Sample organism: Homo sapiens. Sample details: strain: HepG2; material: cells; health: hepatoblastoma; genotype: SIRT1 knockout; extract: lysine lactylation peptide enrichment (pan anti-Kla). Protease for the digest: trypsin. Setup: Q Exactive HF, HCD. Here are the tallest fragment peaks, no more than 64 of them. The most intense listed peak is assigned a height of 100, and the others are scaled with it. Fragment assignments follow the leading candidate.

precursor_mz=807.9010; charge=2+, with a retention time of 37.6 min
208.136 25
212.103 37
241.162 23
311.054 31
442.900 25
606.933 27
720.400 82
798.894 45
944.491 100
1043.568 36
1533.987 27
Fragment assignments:
b2 212.103
y5 720.400
p-H2O 2+ 798.894
y7 944.491
y8 1043.568
Ranking:
  NPSDSAVHSPFTK[+72.0211]R (prob. 40%)